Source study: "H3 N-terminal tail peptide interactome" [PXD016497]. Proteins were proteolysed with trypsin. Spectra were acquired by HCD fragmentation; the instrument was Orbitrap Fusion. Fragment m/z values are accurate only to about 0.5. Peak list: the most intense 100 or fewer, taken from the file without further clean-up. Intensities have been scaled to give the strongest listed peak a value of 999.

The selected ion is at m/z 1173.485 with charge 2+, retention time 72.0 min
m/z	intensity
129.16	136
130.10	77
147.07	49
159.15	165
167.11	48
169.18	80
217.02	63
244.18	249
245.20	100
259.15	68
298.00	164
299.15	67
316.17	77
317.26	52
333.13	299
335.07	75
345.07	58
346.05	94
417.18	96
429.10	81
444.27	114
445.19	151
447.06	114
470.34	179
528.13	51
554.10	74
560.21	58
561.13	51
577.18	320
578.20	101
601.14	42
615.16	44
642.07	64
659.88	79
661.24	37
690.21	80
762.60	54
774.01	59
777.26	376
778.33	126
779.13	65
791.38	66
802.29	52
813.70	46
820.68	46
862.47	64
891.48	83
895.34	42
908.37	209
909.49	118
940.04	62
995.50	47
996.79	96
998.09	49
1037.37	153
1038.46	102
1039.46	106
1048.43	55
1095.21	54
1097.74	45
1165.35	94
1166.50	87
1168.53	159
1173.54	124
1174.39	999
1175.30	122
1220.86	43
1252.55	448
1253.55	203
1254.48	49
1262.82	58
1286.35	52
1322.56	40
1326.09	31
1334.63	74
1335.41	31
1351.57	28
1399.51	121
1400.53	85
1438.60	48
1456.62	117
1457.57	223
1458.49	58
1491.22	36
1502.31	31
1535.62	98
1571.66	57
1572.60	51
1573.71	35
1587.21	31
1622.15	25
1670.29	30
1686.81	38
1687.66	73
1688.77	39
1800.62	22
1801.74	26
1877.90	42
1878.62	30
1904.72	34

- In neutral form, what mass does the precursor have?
  2344.955 Da, which is the difference m/z − 1.00728 multiplied by 2.

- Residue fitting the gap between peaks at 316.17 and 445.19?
  The spacing comes out at 129.02. That corresponds to glutamate (E), residue mass 129.04.

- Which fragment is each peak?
  129.16 y1-H2O, 147.07 y1, 298.00 b3-H2O, 316.17 b3, 333.13 y2, 417.18 a4, 445.19 b4, 528.13 b5-H2O, 560.21 y4-NH3, 577.18 y4, 578.20 y4 13C, 690.21 y5, 777.26 y6, 778.33 y6 13C, 908.37 y7, 909.49 y7 13C, 1037.37 y8, 1038.46 y8 13C, 1252.55 y10, 1253.55 y10 13C, 1399.51 y11, 1400.53 y11 13C, 1456.62 y12, 1571.66 y13, 1572.60 y13 13C, 1800.62 y15, 1801.74 y15 13C

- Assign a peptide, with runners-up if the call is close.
    VSEETNDDGFSQEMSLDEWK: 99%